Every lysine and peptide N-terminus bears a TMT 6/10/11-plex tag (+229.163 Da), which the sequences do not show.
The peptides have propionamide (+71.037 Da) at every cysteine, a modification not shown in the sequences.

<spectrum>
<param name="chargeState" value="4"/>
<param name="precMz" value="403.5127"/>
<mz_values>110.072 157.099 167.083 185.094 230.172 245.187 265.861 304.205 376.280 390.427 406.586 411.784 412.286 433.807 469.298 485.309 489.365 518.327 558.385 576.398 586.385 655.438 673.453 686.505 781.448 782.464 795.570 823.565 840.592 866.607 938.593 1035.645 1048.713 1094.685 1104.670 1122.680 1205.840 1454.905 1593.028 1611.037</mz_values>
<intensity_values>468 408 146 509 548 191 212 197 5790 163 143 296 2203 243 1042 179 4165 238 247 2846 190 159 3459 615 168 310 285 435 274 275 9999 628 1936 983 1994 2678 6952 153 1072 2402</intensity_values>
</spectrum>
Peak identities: 376.280 y1 +K; 489.365 y2 +L; 245.187 y2 2+; 576.398 y3 +S; 673.453 y4 +P; 686.505 b2 +VK; 823.565 b3 +H; 412.286 b3 2+; 938.593 b4 +D; 1035.645 b5 +P; 518.327 b5 2+; 1122.680 b6 +S; 558.385 y3-H2O; 655.438 y4-H2O; 1104.670 b6-H2O; 795.570 a3; 1094.685 a6; 1611.037 precursor; 157.099 int(PS-CO); 167.083 int(PS-H2O); 185.094 int(PS); 110.072 imm(H); 230.172 tag ion
Possible peptides:
- VKHDPSLK (prob. 90%)
Mods: only the fixed ones
Precursor error: +5.8 ppm
Share of listed intensity explained: 75%
Cleavages seen: 6 of 7
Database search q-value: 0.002
Organism: Mus musculus
Neutral mass: 1610.022 Da
Stretches of unproven order: V1-K2

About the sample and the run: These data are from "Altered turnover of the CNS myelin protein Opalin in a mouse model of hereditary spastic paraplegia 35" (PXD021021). Species sampled: Mus musculus. Experimental condition: material: brain myelin; mixed conditions: wild type and FA2H knockout at 6, 13 and 17 months. Protease for the digest: trypsin. The mass spectrometer used for acquisition was LTQ Orbitrap Velos. Where isotope peaks gave a fragment's charge, it was converted to its singly charged m/z.